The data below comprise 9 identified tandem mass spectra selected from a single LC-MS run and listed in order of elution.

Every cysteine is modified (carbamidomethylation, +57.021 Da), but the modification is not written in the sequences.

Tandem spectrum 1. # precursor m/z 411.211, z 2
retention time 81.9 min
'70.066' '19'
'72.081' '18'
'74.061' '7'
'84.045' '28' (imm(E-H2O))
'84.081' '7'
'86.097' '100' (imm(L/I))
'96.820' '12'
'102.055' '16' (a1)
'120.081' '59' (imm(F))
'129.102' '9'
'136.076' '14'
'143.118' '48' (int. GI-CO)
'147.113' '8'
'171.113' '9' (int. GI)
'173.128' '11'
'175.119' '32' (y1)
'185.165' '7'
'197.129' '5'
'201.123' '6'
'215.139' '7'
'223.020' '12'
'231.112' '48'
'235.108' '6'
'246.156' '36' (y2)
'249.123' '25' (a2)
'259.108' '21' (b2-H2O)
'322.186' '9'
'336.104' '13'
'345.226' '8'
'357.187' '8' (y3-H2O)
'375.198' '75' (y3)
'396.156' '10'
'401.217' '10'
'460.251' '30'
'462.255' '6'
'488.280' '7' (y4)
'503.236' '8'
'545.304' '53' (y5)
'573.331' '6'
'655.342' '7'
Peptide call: EFGIEAR, confident, 99%

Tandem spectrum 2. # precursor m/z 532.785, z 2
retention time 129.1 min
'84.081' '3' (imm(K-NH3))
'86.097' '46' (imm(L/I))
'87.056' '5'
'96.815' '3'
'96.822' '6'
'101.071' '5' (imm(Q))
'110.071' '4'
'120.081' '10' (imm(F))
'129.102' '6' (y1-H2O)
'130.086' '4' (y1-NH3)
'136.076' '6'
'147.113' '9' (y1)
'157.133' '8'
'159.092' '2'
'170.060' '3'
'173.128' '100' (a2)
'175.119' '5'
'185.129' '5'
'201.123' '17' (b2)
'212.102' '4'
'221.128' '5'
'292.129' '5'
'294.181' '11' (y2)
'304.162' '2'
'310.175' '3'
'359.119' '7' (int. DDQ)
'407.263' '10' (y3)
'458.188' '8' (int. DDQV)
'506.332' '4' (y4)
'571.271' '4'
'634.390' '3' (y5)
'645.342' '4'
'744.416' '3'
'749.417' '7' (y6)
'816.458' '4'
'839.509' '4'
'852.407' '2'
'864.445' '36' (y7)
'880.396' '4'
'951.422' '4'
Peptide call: SLDDQVLFK, confident, 99%

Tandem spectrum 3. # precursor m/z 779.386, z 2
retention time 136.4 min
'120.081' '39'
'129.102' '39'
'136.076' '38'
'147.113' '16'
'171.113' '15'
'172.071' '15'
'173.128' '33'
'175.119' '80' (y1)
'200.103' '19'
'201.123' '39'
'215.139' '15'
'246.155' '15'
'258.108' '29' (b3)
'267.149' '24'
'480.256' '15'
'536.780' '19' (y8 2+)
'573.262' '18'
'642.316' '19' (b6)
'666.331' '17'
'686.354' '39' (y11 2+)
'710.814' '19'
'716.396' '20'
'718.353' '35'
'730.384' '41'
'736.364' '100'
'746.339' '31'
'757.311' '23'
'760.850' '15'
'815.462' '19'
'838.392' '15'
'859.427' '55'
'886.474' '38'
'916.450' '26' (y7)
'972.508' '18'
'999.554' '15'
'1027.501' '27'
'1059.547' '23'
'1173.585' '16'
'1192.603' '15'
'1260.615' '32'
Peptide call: GEAVERPPVWMMR, probable, 90%

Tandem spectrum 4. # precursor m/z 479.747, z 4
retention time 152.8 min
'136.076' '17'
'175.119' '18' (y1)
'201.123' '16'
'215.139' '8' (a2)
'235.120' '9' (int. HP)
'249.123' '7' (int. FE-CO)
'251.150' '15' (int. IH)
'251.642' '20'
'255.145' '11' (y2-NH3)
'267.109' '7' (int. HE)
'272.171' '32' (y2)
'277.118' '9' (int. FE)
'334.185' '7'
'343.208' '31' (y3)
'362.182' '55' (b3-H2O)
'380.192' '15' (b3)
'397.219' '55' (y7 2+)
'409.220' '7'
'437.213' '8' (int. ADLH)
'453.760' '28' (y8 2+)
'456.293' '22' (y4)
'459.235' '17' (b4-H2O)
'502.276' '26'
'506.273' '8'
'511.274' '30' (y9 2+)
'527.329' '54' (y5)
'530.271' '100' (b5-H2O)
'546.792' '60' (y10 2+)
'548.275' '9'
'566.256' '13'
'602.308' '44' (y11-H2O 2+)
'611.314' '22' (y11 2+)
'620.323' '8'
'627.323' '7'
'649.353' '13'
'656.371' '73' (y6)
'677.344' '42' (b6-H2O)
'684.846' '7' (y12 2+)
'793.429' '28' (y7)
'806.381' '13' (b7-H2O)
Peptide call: EIHPAFEADLHEALAPR, confident, 99%

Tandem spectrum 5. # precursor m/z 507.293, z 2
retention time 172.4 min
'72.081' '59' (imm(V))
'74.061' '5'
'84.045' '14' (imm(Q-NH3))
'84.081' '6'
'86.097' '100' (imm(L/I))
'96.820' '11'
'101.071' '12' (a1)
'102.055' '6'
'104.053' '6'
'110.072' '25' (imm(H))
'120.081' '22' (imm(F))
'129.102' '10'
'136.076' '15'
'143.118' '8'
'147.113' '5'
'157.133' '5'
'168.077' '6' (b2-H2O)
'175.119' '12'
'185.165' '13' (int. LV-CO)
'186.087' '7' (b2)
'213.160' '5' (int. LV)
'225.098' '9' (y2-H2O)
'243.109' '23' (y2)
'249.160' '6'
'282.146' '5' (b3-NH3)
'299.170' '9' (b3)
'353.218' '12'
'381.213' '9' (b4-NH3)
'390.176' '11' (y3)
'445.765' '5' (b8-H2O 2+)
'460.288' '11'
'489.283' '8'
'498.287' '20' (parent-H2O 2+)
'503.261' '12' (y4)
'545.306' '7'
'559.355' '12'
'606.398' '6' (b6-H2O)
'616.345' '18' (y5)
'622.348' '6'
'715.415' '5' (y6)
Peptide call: QGLVLLFHS, confident, 99%

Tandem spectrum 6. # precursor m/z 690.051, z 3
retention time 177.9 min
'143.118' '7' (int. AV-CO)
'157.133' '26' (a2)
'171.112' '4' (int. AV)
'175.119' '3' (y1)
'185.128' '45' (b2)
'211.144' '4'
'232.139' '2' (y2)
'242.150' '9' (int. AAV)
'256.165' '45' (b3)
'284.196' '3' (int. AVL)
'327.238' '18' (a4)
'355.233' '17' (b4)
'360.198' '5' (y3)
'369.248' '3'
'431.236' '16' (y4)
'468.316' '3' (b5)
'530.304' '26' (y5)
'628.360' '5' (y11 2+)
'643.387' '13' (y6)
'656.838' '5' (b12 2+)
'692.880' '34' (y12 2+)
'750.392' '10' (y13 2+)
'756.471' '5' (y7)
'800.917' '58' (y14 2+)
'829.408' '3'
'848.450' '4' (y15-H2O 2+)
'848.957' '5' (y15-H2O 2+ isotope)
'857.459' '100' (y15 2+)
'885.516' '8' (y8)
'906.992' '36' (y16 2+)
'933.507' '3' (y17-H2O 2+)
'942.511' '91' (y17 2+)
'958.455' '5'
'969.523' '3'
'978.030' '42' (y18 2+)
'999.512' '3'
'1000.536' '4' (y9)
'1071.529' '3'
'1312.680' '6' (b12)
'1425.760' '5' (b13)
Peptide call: IAAVLTDERVDELIVAQGR, confident, 99%

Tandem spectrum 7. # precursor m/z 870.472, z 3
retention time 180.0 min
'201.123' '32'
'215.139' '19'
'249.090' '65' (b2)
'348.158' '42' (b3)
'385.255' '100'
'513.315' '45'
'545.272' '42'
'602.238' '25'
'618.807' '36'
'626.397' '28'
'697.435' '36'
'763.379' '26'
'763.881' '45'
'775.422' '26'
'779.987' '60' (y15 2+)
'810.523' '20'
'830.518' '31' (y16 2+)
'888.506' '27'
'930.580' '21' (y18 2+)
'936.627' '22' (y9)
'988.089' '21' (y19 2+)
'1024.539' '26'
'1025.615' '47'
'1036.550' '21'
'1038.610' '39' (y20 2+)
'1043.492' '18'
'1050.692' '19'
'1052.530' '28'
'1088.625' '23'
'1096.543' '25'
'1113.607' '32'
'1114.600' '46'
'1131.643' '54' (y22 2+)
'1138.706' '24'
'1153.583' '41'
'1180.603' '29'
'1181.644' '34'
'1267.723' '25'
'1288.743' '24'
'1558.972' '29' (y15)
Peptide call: M[Oxidation]TVGETDSLTPAQLVNPKPLVAAIK, probable, 90%

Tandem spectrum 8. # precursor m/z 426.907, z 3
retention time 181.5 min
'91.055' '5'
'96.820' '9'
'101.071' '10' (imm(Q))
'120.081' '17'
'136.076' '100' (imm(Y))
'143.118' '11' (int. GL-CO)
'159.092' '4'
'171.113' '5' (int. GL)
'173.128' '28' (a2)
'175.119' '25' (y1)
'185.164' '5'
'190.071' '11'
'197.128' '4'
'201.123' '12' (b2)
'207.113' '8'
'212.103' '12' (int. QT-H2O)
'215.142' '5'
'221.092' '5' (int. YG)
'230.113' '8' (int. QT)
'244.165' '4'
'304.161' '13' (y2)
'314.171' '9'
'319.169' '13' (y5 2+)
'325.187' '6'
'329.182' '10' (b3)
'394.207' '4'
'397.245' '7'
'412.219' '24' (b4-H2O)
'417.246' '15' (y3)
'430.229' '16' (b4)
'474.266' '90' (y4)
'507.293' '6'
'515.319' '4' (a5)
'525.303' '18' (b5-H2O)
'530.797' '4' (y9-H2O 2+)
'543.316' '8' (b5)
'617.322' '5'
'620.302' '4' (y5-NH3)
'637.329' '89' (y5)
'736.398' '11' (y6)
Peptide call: SLQTLVYGLER, confident, 99%

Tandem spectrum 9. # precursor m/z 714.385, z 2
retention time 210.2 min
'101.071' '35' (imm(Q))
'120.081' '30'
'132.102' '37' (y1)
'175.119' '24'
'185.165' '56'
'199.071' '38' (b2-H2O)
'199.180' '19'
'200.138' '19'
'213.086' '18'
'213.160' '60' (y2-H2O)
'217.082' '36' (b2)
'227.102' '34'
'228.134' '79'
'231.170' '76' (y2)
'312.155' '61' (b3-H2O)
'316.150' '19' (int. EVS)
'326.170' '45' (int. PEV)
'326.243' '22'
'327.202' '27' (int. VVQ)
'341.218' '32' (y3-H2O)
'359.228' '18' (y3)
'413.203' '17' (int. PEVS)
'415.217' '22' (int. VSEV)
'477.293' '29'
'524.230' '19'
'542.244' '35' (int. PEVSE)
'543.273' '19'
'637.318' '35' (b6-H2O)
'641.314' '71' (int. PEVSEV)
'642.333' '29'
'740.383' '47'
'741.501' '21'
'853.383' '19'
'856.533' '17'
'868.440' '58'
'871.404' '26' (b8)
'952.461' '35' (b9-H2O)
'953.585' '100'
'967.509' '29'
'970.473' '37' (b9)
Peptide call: ESIPEVSEVVQVL, confident, 99%

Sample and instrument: Experimental condition: organism: Synechococcus; treatment: cyanophage infection. For digestion, trypsin was used. Precursors were fragmented using HCD; instrument: Q Exactive.